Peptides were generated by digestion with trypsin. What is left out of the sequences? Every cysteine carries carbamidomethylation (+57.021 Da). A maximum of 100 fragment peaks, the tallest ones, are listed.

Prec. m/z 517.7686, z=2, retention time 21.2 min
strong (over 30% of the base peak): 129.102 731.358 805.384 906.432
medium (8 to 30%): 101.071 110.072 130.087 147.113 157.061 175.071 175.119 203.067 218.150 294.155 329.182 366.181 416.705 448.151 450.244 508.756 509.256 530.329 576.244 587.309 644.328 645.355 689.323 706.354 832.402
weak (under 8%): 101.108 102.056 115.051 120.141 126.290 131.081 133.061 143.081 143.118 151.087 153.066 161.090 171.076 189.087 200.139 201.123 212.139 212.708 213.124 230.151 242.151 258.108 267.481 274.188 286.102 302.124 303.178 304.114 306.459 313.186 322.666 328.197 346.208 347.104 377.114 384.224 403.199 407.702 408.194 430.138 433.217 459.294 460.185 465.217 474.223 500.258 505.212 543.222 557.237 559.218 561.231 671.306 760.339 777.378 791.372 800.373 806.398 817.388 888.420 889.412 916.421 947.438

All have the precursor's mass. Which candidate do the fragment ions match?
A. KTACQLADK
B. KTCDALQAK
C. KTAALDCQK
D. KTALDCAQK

Answer B: KTCDALQAK. Matched fragment ions of the b and y series: 6 for A, 15 for B, 6 for C and 8 for D.

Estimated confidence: 99%
Fragment annotation:
  101.07 immonium Q
  101.11 a(1)
  129.10 y(1)-18
  130.09 y(1)-17
  147.11 y(1)
  200.14 y(2)-18
  201.12 y(2)-17
  212.14 b(2)-18
  213.12 b(2)-17
  218.15 y(2)
  230.15 b(2)
  313.19 int. ALQ
  328.20 y(3)-18
  329.18 y(3)-17
  346.21 y(3)
  347.10 int. CDA
  377.11 int. TCD
  384.22 int. ALQA
  403.20 y(7)^2+
  448.15 int. TCDA
  459.29 y(4)
  460.19 int. CDAL
  505.21 b(4)
  508.76 p-18^2+
  509.26 p-17^2+
  530.33 y(5)
  559.22 b(5)-17
  576.24 b(5)
  645.36 y(6)
  689.32 b(6)
  805.38 y(7)
  817.39 b(7)
  888.42 b(8)
  889.41 y(8)-17
  906.43 y(8)
Probably mixed in: SDTSGHFQR, charge 2, m/z 517.74; its peaks: y(1) 175.12, b(2) 203.07, y(2) 303.18, b(3) 304.11, y(3) 450.24, y(4) 587.31, y(5) 644.33, y(6) 731.36, y(7) 832.40, y(8) 947.44